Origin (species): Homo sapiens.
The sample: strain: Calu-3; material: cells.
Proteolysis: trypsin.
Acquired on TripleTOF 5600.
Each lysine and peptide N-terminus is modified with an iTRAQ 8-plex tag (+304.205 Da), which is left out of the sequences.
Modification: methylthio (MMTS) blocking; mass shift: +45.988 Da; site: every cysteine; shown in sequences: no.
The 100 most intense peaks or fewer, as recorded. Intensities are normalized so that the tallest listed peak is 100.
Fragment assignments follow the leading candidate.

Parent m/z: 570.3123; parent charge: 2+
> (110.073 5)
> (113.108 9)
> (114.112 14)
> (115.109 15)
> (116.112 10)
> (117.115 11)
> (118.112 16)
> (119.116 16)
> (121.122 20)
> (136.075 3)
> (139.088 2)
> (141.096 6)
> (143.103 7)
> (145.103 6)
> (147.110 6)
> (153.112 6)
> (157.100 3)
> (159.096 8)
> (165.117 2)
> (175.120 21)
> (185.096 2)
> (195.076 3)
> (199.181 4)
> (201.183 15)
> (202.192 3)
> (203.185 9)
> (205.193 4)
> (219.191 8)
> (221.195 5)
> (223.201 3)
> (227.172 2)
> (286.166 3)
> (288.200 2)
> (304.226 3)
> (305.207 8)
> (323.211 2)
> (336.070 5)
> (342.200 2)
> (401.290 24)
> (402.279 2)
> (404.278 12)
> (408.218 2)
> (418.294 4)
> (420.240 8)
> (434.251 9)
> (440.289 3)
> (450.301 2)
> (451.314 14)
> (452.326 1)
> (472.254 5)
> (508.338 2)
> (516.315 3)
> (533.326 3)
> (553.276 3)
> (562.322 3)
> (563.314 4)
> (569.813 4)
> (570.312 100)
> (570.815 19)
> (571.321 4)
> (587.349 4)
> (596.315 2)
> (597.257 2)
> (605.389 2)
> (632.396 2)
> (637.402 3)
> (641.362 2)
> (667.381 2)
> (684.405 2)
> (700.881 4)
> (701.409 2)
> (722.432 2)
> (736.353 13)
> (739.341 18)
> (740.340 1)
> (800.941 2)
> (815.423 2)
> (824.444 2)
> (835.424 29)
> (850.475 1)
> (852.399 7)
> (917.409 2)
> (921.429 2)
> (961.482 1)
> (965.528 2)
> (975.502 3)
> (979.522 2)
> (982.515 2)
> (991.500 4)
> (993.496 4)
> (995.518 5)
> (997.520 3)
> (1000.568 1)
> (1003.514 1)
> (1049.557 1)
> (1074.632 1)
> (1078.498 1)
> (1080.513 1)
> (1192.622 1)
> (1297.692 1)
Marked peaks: tag reporter = 113.11, tag reporter = 114.11, tag reporter = 115.11, tag reporter = 116.11, tag reporter = 117.12, tag reporter = 118.11, tag reporter = 119.12, tag reporter = 121.12, y1 = 175.12, y2 = 288.20, internal CAD = 336.07, internal DLI = 342.20, y3 = 401.29, b1 = 404.28, y4 = 516.32, b2 = 553.28, precursor(2+) = 570.31, precursor(2+)+i = 570.82, precursor(2+)+2i = 571.32, y5 = 587.35, a3 = 596.32, y6 = 736.35, b4 = 739.34, b4+i = 740.34, b6 = 965.53
ID: VCADLIR, 99%
Modified residues: only the fixed ones
Calculated monoisotopic mass: 1138.6145 Da
Error: -3.9 ppm
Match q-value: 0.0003
Protein: Small ribosomal subunit protein uS10 (RPS20, P60866)
Protein positions: 35-41
Organism: Homo sapiens
Neutral mass: 1138.610 Da